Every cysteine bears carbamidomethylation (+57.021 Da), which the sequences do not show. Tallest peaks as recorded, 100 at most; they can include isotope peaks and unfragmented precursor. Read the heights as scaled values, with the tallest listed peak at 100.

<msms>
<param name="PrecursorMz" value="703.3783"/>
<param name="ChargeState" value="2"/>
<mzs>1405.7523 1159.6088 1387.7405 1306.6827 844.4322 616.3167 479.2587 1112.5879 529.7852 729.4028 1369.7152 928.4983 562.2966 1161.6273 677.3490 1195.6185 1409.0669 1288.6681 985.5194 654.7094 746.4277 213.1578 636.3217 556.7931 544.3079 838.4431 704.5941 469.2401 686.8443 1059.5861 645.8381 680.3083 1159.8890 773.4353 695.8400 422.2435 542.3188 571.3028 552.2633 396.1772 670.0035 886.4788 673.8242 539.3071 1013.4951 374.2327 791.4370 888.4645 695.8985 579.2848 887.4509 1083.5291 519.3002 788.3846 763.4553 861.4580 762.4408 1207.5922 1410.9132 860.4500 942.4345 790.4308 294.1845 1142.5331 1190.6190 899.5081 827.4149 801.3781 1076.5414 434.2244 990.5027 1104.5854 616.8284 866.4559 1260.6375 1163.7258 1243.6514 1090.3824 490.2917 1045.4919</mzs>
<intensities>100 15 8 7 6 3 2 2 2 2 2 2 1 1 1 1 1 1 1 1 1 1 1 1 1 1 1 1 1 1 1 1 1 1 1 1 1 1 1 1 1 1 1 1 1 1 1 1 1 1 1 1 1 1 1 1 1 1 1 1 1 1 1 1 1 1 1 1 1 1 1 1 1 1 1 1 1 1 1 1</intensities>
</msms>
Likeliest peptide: VFTK[hydroxyisobutyryl]DIHGQFK
P(correct): 0.90
Chemical formula: C66H100N16O18
Bonds covered: 9 of 10
From protein: Protein transport protein Sec23A (Sec23a, Q01405)
Position in protein: 389-399
Protein's organism: Mus musculus
Precursor neutral mass: 1404.742 Da
Peaks accounted for: 294.18 is y2, 422.24 is y3, 479.26 is y4, 616.32 is y5, 729.40 is y6, 844.43 is y7, 529.79 is y8^2, 1159.61 is y9, 1306.68 is y10, 677.35 is b5, 790.43 is b6, 1112.59 is b9, 556.79 is b9^2, 827.41 is y7-17, 571.30 is y9-18^2, 1288.67 is y10-18, 544.31 is b4-18, 762.44 is a6, 1405.75 is precursor

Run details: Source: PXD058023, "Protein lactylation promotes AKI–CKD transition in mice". The sample originates from Mus musculus. The sample: material: kidney. enzyme=trypsin. MS instrument: timsTOF Pro. The software merged each recognised isotope cluster into one peak at charge 1.